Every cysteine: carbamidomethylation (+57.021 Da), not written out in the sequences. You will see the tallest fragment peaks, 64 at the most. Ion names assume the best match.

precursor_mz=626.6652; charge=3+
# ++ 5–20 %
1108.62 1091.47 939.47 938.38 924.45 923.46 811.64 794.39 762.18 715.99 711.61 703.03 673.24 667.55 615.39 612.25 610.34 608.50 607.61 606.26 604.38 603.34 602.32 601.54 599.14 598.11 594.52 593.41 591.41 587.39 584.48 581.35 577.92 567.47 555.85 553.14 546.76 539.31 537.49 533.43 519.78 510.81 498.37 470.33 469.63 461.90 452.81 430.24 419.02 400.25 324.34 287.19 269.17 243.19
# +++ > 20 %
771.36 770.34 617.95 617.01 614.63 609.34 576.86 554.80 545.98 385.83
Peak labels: y4 (430.24), y6 +GD (602.32), y7 +A (673.24), y8 +P (770.34), y8++ (385.83), y10 +PA (938.38), y10++ (469.63), y12++ +KQ (598.11), y14++ +LN (711.61), y16++ +SI (811.64), b10 (1108.62), b10++ (554.80), b7-H2O (794.39), b8-NH3 (923.46), b10-H2O++ (545.98), b11-H2O++ (594.52), b14-H2O++ (715.99), y8 isotope (771.36), b8-NH3 isotope (924.45), y10 isotope (939.47)
Leading candidate: QQSILNKQPAPAGDSPAR (99%)
Modified residues: none
Elemental formula: C79H132N26O27
Calculated mass: 1876.9755 Da
Error: -0.9 ppm
Backbone bonds with an ion: 8 of 17
Residues the ladder does not order: S3-I4, L5-N6, K7-Q8, P9-A10, G13-D14, S15-R18

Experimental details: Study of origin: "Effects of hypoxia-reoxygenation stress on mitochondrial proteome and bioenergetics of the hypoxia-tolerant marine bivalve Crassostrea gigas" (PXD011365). Organism of origin: Magallana gigas. The sample: material: gill mitochondria; extract: phosphoprotein-enriched mitochondrial proteins. Proteins were digested with trypsin. The spectra were recorded with CID fragmentation. Expect fragment mass errors of up to 0.5 m/z.